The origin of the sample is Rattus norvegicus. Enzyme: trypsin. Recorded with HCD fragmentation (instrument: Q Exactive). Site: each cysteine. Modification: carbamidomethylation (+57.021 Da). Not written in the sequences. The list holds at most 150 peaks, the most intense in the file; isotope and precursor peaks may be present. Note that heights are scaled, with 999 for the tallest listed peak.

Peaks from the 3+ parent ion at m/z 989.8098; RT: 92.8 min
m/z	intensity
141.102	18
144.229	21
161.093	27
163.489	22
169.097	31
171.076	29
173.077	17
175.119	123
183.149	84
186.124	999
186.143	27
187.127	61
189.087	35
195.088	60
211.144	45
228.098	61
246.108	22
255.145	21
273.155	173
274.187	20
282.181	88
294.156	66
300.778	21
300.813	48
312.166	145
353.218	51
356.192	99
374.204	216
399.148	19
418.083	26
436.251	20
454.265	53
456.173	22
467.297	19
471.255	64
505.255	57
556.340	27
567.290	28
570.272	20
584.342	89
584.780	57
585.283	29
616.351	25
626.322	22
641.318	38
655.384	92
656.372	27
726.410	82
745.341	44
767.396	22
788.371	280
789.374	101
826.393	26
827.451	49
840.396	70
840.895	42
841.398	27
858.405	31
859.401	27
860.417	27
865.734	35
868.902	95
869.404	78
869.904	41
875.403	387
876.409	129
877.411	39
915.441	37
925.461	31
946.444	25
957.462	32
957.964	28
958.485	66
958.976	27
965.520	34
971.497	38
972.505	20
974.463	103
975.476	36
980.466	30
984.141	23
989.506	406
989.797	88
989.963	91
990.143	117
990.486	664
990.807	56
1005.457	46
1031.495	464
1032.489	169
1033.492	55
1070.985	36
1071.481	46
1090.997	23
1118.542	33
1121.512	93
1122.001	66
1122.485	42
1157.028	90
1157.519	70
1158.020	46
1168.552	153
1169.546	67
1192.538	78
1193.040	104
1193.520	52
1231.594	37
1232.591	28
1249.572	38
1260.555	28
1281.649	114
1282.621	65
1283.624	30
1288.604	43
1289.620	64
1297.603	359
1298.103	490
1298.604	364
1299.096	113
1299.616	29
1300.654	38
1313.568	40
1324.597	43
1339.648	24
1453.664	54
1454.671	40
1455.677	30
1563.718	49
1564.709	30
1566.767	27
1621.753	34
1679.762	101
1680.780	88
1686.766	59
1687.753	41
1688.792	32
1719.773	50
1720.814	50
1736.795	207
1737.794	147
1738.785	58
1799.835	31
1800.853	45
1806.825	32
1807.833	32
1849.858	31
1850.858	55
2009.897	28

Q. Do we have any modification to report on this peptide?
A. No, nothing to report.

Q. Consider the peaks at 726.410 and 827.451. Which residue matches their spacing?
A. Between the peaks lies a gap of 101.041, matching threonine (T), for which the residue mass is 101.048.

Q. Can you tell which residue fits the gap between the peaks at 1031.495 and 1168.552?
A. A difference of 137.057 is observed; it matches histidine (H), residue mass 137.059.

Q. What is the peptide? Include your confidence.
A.
#1 TSGKPIAATMCIGPEGDLHGVSPGECAVR (confidence 0.99)

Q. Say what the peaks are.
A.
ion	m/z
y1+	175.119
y2+	274.187
y4+	505.255
y7+	788.371
y8+	875.403
y9+	974.463
y10+	1031.495
y11+	1168.552
y11++	584.780
y12+	1281.649
y12++	641.318
y14+	1453.664
y16+	1679.762
y16++	840.396
y17+	1736.795
y17++	868.902
y18+	1849.858
y18++	925.461
y19+	2009.897
y19++	1005.457
y20++	1070.985
y21++	1121.512
y22++	1157.028
y23++	1192.538
y25++	1297.603
b2+	189.087
b3+	246.108
b4+	374.204
b5+	471.255
b6+	584.342
b7+	655.384
b8+	726.410
b9+	827.451
b10+	958.485
b11+	1118.542
b12+	1231.594
b17+	1686.766
b18+	1799.835
y9-NH3+	957.462
y17-NH3+	1719.773
y25-H2O++	1288.604
b2-H2O+	171.076
b3-H2O+	228.098
b4-H2O+	356.192
a2+	161.093
a6+	556.340
precursor-NH3+++	984.141
int PI-CO	183.149
int GK	186.124
int HG	195.088
int PI	211.144
int SGK-H2O	255.145
int SGK	273.155
int PIA	282.181
int HGV	294.156
int PIAA	353.218
int PEGD	399.148
int PIAAT	454.265
int GK isotope	187.127
y11++ isotope	585.283
y7+ isotope	789.374
y16++ isotope	840.895
y16++ 2nd isotope	841.398
y17++ isotope	869.404
y17++ 2nd isotope	869.904
y8+ isotope	876.409
y8+ 2nd isotope	877.411
y20++ isotope	1071.481
y11+ isotope	1169.546
y23++ isotope	1193.040
b12+ isotope	1232.591
y25++ isotope	1298.103
y25++ 2nd isotope	1298.604
y25++ 3rd isotope	1299.096
y14+ isotope	1454.671
y14+ 2nd isotope	1455.677
y17+ isotope	1737.794
y17+ 2nd isotope	1738.785
b18+ isotope	1800.853
y18+ isotope	1850.858

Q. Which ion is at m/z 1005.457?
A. The peak at m/z 1005.457 is assigned to y19++, which represents the last 19 residues (CIGPEGDLHGVSPGECAVR), charge 2+.